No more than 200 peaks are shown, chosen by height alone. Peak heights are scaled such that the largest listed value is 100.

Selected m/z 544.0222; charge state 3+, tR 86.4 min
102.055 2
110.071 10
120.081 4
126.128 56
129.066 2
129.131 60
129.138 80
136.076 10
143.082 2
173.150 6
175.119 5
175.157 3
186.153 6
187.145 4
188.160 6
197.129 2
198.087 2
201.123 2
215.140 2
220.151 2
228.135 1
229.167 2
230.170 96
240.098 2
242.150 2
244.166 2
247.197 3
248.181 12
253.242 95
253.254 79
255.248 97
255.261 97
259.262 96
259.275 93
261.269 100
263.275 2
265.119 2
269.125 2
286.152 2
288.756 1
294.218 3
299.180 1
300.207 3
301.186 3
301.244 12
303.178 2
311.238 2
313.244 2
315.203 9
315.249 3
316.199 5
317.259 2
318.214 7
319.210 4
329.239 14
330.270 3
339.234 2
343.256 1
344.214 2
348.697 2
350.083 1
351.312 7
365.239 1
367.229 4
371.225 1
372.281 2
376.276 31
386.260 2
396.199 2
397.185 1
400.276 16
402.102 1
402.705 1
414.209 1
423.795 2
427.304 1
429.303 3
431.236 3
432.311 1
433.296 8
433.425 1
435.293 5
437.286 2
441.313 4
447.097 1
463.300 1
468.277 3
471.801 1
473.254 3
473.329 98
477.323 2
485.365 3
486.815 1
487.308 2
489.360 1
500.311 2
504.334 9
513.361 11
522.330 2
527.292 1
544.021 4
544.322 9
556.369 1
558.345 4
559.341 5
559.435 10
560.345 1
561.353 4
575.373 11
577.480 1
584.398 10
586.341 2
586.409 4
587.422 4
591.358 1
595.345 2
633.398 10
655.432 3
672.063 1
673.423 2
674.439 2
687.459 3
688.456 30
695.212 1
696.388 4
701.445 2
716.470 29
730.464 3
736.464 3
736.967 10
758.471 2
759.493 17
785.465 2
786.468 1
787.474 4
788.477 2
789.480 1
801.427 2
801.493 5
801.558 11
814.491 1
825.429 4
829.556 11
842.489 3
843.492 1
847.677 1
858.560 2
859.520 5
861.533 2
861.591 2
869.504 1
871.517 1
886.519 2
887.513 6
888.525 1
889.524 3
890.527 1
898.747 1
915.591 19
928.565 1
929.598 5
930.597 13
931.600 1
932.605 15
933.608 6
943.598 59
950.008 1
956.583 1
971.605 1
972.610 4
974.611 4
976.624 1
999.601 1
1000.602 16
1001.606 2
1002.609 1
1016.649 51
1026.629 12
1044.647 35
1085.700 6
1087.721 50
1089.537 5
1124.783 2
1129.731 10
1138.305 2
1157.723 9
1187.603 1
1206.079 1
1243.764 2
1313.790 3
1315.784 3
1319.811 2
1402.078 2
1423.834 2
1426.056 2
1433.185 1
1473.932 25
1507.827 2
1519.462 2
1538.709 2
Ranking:
1) (tmt)-K(tmt)ELNTLPK(tmt): 0.99
Molecular formula: C66[13C]12H135N14[15N]3O19; Explained intensity: 33%; Bonds covered: 7 of 7; Observed mass: 1629.045 Da
Peak annotations: 102.055: imm. E | 126.128: reporter | 129.131: reporter | 129.138: reporter | 230.170: intact tag | 294.218: b1++ | 376.276: y1 | 463.300: b4-H2O++ | 473.329: y2 | 544.021: parent+++ | 559.435: a1 | 586.409: y3 | 587.422: b1 | 687.459: y4 | 716.470: b2 | 801.558: a3 | 829.556: b3 | 943.598: b4 | 1016.649: a5 | 1026.629: b5-H2O | 1044.647: b5 | 1129.731: a6 | 1157.723: b6
Likely co-fragmented peptide: (tmt)-VALAAGK(tmt) (2+, m/z 544.37): 400.276: b2 | 433.296: y2 | 504.334: y3 | 513.361: b3 | 575.373: y4 | 584.398: b4 | 655.432: b5 | 688.456: y5 | 759.493: y6

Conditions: The biological source of the sample is Mytilus galloprovincialis. Conditions of this sample: material: oocytes; multiplexed conditions: seawater control, DMSO 1.5 M, ethylene glycol 1.5 M, each cryoprotectant with flash freezing or monitored slow freezing; fraction: 6. enzyme=trypsin. These spectra were measured on LTQ Orbitrap Elite.